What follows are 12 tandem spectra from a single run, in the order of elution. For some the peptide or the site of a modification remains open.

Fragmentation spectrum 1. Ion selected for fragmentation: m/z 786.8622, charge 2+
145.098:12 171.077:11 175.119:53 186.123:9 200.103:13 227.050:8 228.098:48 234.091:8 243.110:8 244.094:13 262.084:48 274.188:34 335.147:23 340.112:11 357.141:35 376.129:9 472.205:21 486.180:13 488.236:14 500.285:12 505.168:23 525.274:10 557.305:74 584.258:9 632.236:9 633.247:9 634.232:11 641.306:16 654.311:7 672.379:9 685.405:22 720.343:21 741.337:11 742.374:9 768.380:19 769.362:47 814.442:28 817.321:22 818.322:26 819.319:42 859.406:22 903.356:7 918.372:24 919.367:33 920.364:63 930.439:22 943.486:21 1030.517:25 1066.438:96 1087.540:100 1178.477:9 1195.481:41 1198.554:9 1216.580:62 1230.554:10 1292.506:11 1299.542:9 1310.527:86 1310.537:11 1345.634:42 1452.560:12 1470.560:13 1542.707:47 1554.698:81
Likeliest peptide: (+26.02)-SNEEGSEEKGPEVR (prob. 75%)
Precursor neutral mass: 1571.710 Da
Peak identities:
y1: 175.12
y2: 274.19
y4: 500.29
y5: 557.31
y6: 685.41
y7: 814.44
y8: 943.49
y9: 1030.52
y10: 1087.54
y11: 1216.58
y12: 1345.63
b2: 228.10
b3: 357.14
b4: 486.18
b12: 1299.54
b3-17: 340.11
a2: 200.10

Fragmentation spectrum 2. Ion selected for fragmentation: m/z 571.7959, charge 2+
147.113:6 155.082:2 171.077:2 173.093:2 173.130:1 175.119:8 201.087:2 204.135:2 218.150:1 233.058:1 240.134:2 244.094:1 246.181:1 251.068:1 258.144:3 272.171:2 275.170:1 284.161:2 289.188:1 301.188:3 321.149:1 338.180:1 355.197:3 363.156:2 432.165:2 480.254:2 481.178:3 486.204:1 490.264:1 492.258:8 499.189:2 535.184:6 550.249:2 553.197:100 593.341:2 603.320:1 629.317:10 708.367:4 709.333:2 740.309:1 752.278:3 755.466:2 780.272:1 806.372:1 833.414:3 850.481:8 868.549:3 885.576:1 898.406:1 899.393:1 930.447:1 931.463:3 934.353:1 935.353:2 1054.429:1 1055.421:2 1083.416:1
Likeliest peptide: YEK(+14.02)DIAAYR (prob. 40%)
Precursor neutral mass: 1141.577 Da
Peak identities:
y1: 175.12
y2: 338.18
y4: 480.25
y5: 593.34
y6: 708.37
y7: 850.48
y8(2+): 490.26
b4: 550.25

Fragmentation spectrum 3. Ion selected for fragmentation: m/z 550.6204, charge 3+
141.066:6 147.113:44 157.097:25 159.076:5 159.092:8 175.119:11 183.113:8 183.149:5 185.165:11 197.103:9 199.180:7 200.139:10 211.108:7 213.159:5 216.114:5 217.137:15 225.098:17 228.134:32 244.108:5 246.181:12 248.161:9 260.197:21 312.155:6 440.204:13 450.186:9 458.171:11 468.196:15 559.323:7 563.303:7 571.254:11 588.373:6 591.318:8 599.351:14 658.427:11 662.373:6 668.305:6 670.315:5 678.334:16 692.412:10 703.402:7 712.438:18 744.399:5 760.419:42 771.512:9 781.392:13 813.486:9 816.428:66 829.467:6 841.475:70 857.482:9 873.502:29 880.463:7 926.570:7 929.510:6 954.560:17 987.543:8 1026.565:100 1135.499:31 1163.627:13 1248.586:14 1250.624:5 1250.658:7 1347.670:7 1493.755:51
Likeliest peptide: GVGWSHPLPQCEIVK (prob. 99%)
Precursor mass error: -0.1 ppm
Bond coverage: 9 of 14
Organism: Homo sapiens
Precursor neutral mass: 1648.839 Da
Residues the ladder does not order: G1-V2, G3-W4, P9-Q10, C11-I13
Peak identities:
y1: 147.11
y2: 246.18
y5: 591.32
y7: 816.43
y8: 929.51
y9: 1026.57
y10: 1163.63
y11: 1250.66
y13: 1493.76
b2: 157.10
int. PQCE: 458.17
int. GWSH: 468.20
int. PQCEI: 571.25
int. PLPQCE: 668.31
imm W: 159.09

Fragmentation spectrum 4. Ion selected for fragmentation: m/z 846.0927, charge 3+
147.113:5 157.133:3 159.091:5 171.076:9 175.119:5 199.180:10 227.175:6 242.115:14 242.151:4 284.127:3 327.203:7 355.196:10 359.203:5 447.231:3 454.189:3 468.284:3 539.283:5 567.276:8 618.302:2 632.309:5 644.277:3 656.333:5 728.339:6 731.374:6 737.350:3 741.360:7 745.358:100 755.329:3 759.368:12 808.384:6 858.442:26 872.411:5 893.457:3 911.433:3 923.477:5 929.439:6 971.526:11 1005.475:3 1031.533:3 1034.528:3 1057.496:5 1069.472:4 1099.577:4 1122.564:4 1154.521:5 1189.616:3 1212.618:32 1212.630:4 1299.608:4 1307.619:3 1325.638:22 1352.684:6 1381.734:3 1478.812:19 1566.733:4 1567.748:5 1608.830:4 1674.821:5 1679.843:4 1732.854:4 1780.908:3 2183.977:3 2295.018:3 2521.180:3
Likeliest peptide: GELNGKEGVFPDNFAVQINELDK isolated at M+3 (prob. 40%)
Precursor neutral mass: 2535.256 Da (M+3 peak)
Peak identities:
y1: 147.11
y5: 618.30
b10: 1031.53
b16: 1674.82
b5-17: 454.19

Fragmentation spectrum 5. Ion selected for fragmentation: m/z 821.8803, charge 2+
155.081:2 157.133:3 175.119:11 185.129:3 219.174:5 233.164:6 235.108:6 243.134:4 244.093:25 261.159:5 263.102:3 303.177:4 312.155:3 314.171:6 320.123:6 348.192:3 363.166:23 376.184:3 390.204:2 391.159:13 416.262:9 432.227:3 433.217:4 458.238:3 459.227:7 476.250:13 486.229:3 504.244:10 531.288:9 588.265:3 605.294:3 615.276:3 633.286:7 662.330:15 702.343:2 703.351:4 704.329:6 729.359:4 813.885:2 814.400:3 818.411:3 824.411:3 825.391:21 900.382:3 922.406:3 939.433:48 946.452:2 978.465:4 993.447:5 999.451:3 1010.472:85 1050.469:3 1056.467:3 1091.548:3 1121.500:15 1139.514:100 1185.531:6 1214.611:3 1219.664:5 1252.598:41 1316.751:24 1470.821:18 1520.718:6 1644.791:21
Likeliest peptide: AGDFLEANYMN(+0.98)LQR (prob. 99%)
Precursor mass error: +0.2 ppm
Bond coverage: 11 of 13
Organism: Homo sapiens
Precursor neutral mass: 1641.746 Da
Residues the ladder does not order: A1-D3
Peak identities:
y1: 175.12
y2: 303.18
y3: 416.26
y4: 531.29
y5: 662.33
y6: 825.39
y7: 939.43
y8: 1010.47
y9: 1139.51
y10: 1252.60
b3: 244.09
b4: 391.16
b5: 504.24
b6: 633.29
b7: 704.33
y7-17: 922.41
y8-17: 993.45
y9-18: 1121.50
b5-18: 486.23
b6-18: 615.28
a4: 363.17
a5: 476.25
a6: 605.29
int. FL-28: 233.16
int. DF-28: 235.11
int. LE: 243.13
int. FL: 261.16
int. DF: 263.10
int. LEA: 314.17
int. GDF: 320.12
int. DFL: 376.18
int. FLE: 390.20

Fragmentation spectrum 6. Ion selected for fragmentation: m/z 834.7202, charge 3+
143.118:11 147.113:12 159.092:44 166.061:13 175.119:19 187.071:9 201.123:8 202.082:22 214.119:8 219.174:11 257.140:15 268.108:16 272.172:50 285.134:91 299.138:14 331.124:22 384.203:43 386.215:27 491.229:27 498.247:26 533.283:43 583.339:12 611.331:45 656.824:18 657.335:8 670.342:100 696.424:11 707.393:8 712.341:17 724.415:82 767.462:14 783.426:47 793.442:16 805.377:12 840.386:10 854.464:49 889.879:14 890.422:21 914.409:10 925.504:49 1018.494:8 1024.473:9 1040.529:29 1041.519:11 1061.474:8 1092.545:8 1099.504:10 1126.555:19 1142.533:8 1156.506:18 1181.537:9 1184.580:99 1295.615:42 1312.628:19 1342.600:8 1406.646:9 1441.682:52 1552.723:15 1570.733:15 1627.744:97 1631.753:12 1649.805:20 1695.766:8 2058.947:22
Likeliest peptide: FHVNLLC(+47.98)GEEQGSDAALHFNPR (prob. 90%)
Precursor mass error: -0.2 ppm
Bond coverage: 19 of 21
Organism: Homo sapiens
Precursor neutral mass: 2501.139 Da
Residues the ladder does not order: F1-H2, G12-S13
Peak identities:
y1: 175.12
y2: 272.17
y3: 386.22
y4: 533.28
y5: 670.34
y6: 783.43
y7: 854.46
y8: 925.50
y9: 1040.53
y11: 1184.58
y12(2+): 656.82
y13: 1441.68
y14: 1570.73
y15: 1627.74
y16(2+): 889.88
b2: 285.13
b3: 384.20
b4: 498.25
b5: 611.33
b6: 724.42
b9: 1061.47
y12-17: 1295.62
y13-18(2+): 712.34
y14-18: 1552.72
y15-18(2+): 805.38
b6-17: 707.39
a2: 257.14
a5: 583.34
a6: 696.42
int. GE: 187.07
int. VN: 214.12
int. GSDA: 331.12

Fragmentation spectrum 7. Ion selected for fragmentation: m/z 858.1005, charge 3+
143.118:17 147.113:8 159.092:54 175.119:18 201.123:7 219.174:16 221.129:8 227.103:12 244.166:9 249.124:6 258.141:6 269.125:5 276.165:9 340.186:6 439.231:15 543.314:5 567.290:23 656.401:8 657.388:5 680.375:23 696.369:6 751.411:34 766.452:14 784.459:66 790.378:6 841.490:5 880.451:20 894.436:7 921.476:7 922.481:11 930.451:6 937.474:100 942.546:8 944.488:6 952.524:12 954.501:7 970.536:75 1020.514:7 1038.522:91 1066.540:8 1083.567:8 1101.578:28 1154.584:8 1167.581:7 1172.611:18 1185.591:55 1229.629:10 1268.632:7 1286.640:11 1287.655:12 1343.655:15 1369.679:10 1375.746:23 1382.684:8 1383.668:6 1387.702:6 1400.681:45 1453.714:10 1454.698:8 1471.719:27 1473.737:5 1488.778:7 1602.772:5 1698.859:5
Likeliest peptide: EAIK(+14.02)SLQWMAGGTFTGEALQYTR (prob. 75%) or E(+14.02)AIKSLQWMAGGTFTGEALQYTR (prob. 10%)
These differ only in where the modification sits.
Organism: Homo sapiens
Precursor neutral mass: 2571.280 Da
Peak identities under the best match:
y1: 175.12
y2: 276.17
y3: 439.23
y4: 567.29
y5: 680.38
y6: 751.41
y7: 880.45
y8: 937.47
y9: 1038.52
y10: 1185.59
y12: 1343.66
y13: 1400.68
y14: 1471.72
y15: 1602.77
b5: 543.31
b6: 656.40
b7: 784.46
b8: 970.54
b9: 1101.58
b10: 1172.61
b11: 1229.63
b13: 1387.70
y9-18: 1020.51
y10-18: 1167.58
y13-18: 1382.68
y13-17: 1383.67
y14-18: 1453.71
y14-17: 1454.70
b7-18: 766.45
b8-18: 952.52
b9-18: 1083.57
b12-18: 1268.63
b13-18: 1369.68
a8: 942.55
parent(2+): 1286.64
int. SL: 201.12
int. TF-28: 221.13
int. TF: 249.12
imm W: 159.09

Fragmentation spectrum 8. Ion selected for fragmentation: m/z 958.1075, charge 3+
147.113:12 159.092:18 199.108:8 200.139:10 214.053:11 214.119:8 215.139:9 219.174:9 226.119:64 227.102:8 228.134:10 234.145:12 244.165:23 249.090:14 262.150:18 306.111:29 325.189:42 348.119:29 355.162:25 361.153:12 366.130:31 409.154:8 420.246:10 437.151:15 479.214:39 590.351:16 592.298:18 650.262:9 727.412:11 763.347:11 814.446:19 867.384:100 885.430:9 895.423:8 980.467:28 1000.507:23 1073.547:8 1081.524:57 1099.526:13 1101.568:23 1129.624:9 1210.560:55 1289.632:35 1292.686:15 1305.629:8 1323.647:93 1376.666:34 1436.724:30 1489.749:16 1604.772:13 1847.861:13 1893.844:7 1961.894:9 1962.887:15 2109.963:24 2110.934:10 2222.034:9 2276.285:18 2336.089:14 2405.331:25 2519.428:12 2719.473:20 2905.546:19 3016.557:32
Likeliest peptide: TM(+15.99)GMVNIFNGDADLSGMTWSHGLSVSK isolated at M+1 (prob. 60%) or TM(+15.99)GMVNIFN(+0.98)GDADLSGMTWSHGLSVSK (prob. 40%)
Either deamidation, or the instrument picked a heavier isotope.
Organism: Homo sapiens
Precursor neutral mass: 2871.301 Da (M+1 peak)
Peak identities under the best match:
y1: 147.11
y2: 234.15
y4: 420.25
y6: 590.35
y7: 727.41
y8: 814.45
y10: 1101.57
y12: 1289.63
y13: 1376.67
y14: 1489.75
y15: 1604.77
y18: 1847.86
y19: 1961.89
y21: 2222.03
y22: 2336.09
b2: 249.09
b3: 306.11
b4: 437.15
b6: 650.26
b7: 763.35
a4: 409.15
imm W: 159.09
y19 iso1: 1962.89

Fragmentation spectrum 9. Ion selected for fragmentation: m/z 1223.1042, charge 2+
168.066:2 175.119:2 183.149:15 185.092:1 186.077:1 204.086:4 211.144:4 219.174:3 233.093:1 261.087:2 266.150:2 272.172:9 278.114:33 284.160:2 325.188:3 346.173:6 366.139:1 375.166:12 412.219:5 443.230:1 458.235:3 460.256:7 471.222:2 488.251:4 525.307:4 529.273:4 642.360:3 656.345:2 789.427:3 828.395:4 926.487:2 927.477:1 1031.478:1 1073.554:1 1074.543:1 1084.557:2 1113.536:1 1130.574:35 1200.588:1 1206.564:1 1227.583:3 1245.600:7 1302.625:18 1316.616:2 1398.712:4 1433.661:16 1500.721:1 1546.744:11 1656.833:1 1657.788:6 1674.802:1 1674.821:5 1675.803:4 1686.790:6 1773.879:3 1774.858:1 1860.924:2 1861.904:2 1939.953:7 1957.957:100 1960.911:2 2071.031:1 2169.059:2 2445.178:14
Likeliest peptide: YNPIPSVQLMGN(+0.98)GFHFLAGEPR (prob. 99%)
Precursor mass error: -0.3 ppm
Bond coverage: 19 of 21
Organism: Homo sapiens
Precursor neutral mass: 2444.194 Da
Residues the ladder does not order: Y1-N2, G19-E20
Peak identities:
y1: 175.12
y2: 272.17
y4: 458.24
y5: 529.27
y6: 642.36
y7: 789.43
y8: 926.49
y9: 1073.55
y10: 1130.57
y11: 1245.60
y12: 1302.63
y13: 1433.66
y14: 1546.74
y15: 1674.80
y16: 1773.88
y17: 1860.92
y18: 1957.96
y19: 2071.03
y20(2+): 1084.56
b2: 278.11
b3: 375.17
b4: 488.25
y10-17: 1113.54
y11-18: 1227.58
y15-17: 1657.79
y18-18: 1939.95
b2-17: 261.09
b4-17: 471.22
a4: 460.26
int. PI-28: 183.15
int. PS: 185.09
int. PI: 211.14
int. PSV-18: 266.15
int. PSV: 284.16
int. NPI: 325.19
int. PSVQ: 412.22
int. PSVQL: 525.31
int. PSVQLM: 656.35

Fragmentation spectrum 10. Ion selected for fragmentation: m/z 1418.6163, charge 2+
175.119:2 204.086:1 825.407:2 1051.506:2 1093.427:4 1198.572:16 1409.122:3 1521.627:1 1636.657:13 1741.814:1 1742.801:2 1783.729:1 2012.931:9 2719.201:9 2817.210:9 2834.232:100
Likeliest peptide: DMMSEIDRDGNGTVDFPEFLGMMAR isolated at M+2 (prob. 90%)
Bond coverage: 8 of 24
Organism: Homo sapiens
Precursor neutral mass: 2835.218 Da (M+2 peak)
Residues the ladder does not order: M2-D7, R8-D9, G10-V14, P17-E18, F19-A24
Peak identities:
y1: 175.12
y7: 825.41
y9: 1051.51
y10: 1198.57
y16: 1741.81
y18: 2012.93
y24: 2719.20
b9: 1093.43
b14: 1521.63
b15: 1636.66
b16: 1783.73
parent: 2834.23

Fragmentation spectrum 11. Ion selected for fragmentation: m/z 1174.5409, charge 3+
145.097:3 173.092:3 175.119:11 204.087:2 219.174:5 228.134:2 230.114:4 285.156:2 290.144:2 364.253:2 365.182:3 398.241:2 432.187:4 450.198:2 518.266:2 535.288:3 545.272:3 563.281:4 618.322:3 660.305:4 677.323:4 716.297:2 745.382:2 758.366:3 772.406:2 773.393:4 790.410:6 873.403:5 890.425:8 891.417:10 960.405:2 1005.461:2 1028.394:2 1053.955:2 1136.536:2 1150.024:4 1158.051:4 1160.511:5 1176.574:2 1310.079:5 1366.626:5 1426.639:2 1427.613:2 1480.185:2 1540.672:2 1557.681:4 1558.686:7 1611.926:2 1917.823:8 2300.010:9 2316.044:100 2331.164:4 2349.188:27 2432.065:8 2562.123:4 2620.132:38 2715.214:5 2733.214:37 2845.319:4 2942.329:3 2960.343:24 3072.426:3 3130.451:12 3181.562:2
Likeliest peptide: TAGYGINILGMDPLSTPFDNEFYN(+0.98)GLC(+57.02)NRDR (prob. 95%)
Precursor mass error: -0.5 ppm
Bond coverage: 15 of 30
Organism: Homo sapiens
Precursor neutral mass: 3520.601 Da
Residues the ladder does not order: T1-A2, Y4-G5, M11-D12, P13-T16, P17-D19, N20-Y23, G25-R29
Peak identities:
y1: 175.12
y2: 290.14
y7: 890.43
y8: 1005.46
y12: 1558.69
y15: 1917.82
y19: 2316.04
y21: 2562.12
y22(2+): 1310.08
y23(2+): 1366.63
y24: 2845.32
y25(2+): 1480.19
y26: 3072.43
b2: 173.09
b3: 230.11
b5: 450.20
b6: 563.28
b7: 677.32
b8: 790.41
y7-17: 873.40
y11-18: 1426.64
y11-17: 1427.61
y12-18: 1540.67
y19-17(2+): 1150.02
y23-17: 2715.21
y25-17: 2942.33
b5-18: 432.19
b6-18: 545.27
b7-17: 660.31
b8-18: 772.41
b8-17: 773.39
a2: 145.10
a6: 535.29
int. IN: 228.13
int. GIN: 285.16
int. GINI: 398.24

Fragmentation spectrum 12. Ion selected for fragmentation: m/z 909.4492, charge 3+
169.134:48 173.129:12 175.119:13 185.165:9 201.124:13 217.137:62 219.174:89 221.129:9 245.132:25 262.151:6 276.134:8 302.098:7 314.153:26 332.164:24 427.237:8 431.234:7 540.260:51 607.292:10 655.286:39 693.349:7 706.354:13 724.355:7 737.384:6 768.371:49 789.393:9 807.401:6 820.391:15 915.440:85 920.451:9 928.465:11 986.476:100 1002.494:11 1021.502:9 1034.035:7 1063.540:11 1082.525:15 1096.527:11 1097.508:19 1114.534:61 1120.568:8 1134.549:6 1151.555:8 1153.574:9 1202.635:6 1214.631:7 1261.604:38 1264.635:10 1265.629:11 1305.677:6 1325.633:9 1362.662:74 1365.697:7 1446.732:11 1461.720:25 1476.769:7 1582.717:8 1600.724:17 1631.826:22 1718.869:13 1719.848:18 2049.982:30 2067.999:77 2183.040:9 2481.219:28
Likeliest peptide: IMSLVDPN(+0.98)HSGLVTFQAFIDFMSR (prob. 80%) or IMSLVDPNHSGLVTFQAFIDFMSR isolated at M+1 (prob. 15%)
Either deamidation, or the instrument picked a heavier isotope.
Organism: Homo sapiens
Precursor neutral mass: 2725.326 Da
Peak identities under the best match:
y1: 175.12
y2: 262.15
y4: 540.26
y5: 655.29
y6: 768.37
y7: 915.44
y8: 986.48
y9: 1114.53
y10: 1261.60
y11: 1362.66
y12: 1461.72
y14: 1631.83
y15: 1718.87
y16(2+): 928.47
y18: 2068.00
y19: 2183.04
b2: 245.13
b3: 332.16
b12: 1265.63
y9-18: 1096.53
y9-17: 1097.51
y18-18: 2049.98
b3-18: 314.15
b4-18: 427.24
a2: 217.14
int. SL-28: 173.13
int. SL: 201.12
int. FQ: 276.13
int. MSLV: 431.23

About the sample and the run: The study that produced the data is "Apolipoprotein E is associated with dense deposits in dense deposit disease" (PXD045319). Organism(s): Homo sapiens. Recorded for this sample: material: laser-microdissected glomeruli (FFPE kidney biopsy); clinical group: dense deposit disease. Proteins were digested with trypsin.